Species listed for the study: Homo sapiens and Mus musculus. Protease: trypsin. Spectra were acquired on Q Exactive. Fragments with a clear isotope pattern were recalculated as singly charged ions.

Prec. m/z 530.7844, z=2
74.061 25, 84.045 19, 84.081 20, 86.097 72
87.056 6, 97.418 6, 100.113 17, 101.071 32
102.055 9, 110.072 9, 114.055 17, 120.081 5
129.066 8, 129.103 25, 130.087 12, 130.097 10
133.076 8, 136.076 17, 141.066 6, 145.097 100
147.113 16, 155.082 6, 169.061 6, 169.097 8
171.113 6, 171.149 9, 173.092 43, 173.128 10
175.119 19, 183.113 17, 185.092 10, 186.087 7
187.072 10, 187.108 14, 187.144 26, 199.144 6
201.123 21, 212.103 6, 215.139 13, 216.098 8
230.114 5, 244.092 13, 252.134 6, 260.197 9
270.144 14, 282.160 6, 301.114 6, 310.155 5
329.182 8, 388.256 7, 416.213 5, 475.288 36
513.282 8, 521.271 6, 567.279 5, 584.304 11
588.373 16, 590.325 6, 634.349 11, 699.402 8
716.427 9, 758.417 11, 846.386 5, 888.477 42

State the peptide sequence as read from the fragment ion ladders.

Precursor at m/z 530.7844 and 2+, hence neutral mass 1059.554 Da.

The y-ion series, read from the C-terminus, with a start of 19.018 (water plus a proton):
y1 147.113: +128.095 = K
y2 260.197: +113.084 = L/I
y3 388.256: +128.059 = Q
y4 475.288: +87.032 = S
y5 588.373: +113.085 = L/I
y6 716.427: +128.054 = Q
y8 888.477: +172.050 = maybe D + G; order not shown
Mass difference, last y ion to MH+: 172.08 = maybe A + T; order not shown

b ladder, read from the N-terminal end, beginning with a proton (1.007):
b2 173.092: +172.085 = maybe A + T; order not shown
b3 230.114: +57.022 = G

Across the two ladders, b 230.114 to the complement of y 716.427: 115.03 = D

From these steps alone: <172.085>GDQLSQLK. L stands for leucine or isoleucine, which have the same mass.

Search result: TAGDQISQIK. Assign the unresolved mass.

172.085: TA, 172.085 by calculation
The whole peptide comes to 1059.556 Da, against 1059.554 measured.

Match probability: 0.99
Ions assigned: 147.11 = y1; 260.20 = y2; 388.26 = y3; 475.29 = y4; 588.37 = y5; 716.43 = y6; 888.48 = y8; 173.09 = b2; 230.11 = b3; 129.10 = y1-H2O; 130.09 = y1-NH3; 699.40 = y6-NH3; 155.08 = b2-H2O; 212.10 = b3-H2O; 74.06 = a1; 145.10 = a2; 129.07 = internal AG; 173.13 = internal IS-CO; 183.11 = internal IS-H2O; 201.12 = internal IS; 216.10 = internal SQ; 244.09 = internal DQ; 301.11 = internal GDQ; 329.18 = internal QIS; 84.05 = immonium Q-NH3; 84.08 = immonium K-NH3; 86.10 = immonium L/I; 101.07 = immonium Q